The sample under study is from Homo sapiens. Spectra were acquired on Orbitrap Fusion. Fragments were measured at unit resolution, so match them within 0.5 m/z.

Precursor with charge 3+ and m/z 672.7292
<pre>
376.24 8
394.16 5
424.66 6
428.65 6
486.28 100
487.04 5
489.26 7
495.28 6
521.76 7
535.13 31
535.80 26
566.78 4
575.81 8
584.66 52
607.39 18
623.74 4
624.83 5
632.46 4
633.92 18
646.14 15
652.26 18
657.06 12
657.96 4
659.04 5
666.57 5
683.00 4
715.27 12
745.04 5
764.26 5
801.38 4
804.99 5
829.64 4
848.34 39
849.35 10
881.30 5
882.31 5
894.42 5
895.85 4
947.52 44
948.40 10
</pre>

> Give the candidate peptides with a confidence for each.
(tmt)-SIK(tmt)S(ph)DVPVYLK(tmt), 95%

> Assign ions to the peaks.
y1	376.24
b3^2+	394.16
y5^2+	424.66
b4-H3PO4^2+	428.65
b5-H3PO4^2+	486.28
y2	489.26
b5^2+	535.13
b6^2+	584.66
b8-H3PO4^2+	633.92
y3	652.26
b8^2+	683.00
b9-H3PO4^2+	715.27
y9-H3PO4^2+	745.04
b9^2+	764.26
y10-H3PO4^2+	801.38
y5	848.34
y5 isotope	849.35
y6	947.52
y6 isotope	948.40

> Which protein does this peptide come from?
Centrosomal protein of 170 kDa (CEP170, Q5SW79), residues 356 to 366.